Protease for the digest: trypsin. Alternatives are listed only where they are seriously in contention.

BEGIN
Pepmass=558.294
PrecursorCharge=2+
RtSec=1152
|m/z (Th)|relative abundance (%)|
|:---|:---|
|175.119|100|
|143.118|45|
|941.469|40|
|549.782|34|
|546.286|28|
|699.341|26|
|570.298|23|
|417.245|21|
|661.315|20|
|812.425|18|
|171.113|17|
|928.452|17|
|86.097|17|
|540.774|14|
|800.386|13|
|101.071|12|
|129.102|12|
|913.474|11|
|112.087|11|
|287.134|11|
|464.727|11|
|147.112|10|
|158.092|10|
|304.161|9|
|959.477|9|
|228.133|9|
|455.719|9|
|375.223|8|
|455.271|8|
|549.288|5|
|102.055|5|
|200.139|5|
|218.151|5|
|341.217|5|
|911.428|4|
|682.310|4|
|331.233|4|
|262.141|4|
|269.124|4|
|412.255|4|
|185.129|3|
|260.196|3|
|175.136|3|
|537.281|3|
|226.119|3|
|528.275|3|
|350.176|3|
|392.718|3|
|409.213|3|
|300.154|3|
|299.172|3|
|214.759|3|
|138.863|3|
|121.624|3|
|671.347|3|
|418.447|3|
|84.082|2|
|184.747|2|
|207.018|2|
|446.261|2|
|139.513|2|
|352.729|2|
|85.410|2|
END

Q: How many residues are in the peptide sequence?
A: 9 residues.

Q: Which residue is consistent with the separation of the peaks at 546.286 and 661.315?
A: The residue mass of aspartate (D) is 115.027, which matches the gap of 115.029.

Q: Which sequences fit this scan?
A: GIQRDEIER
Reliability: 99%

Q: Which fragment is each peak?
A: y1 +R 175.119; y2 +E 304.161; y3 +I 417.245; y4 +E 546.286; y5 +D 661.315; y6^2 +R 409.213; b2 +GI 171.113; b3 +Q 299.172; b4 +R 455.271; b5 +D 570.298; b6 +E 699.341; b6^2 350.176; b7 +I 812.425; b8 +E 941.469; y1-NH3 158.092; y2-NH3 287.134; y4-H2O 528.275; y6-NH3 800.386; y7-NH3 928.452; y7-NH3^2 464.727; b6-NH3 682.310; a2 143.118; a6 671.347; a8 913.474; p-H2O^2 549.288; p-NH3^2 549.782; Imm-L/I 86.097; Imm-Q 101.071; Imm-E 102.055; Imm-R-NH3 112.087